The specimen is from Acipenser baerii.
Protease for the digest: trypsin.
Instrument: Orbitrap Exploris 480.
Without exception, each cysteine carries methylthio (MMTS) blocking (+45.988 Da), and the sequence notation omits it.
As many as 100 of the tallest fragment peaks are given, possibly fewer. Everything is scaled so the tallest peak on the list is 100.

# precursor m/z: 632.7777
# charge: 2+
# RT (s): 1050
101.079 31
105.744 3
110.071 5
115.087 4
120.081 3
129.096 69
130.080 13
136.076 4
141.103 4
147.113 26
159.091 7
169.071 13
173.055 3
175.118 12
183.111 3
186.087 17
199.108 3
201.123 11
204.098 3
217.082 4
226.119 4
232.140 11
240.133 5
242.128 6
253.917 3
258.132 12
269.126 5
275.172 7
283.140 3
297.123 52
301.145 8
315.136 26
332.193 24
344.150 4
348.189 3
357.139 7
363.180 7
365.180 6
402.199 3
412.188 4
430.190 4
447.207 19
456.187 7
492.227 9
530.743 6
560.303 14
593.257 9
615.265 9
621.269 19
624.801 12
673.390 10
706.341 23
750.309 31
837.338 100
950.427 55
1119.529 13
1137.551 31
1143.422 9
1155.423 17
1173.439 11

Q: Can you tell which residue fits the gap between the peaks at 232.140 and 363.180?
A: With a residue mass of 131.040, methionine (M) matches the gap of 131.040.

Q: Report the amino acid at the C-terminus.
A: Arginine, written R.

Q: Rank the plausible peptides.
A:
- EGQLSEEEMGR | 99%

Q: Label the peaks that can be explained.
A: y1 at 175.118 | y2 at 232.140 | b3-H2O at 297.123 | b3 at 315.136 | y3 at 363.180 | y4 at 492.227 | y9-H2O^2 at 530.743 | y5 at 621.269 | y6 at 750.309 | y7 at 837.338 | y8 at 950.427

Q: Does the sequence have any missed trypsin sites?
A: No missed cleavages.

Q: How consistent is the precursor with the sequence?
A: Theoretical m/z = 632.7773, thus error = +0.6 ppm.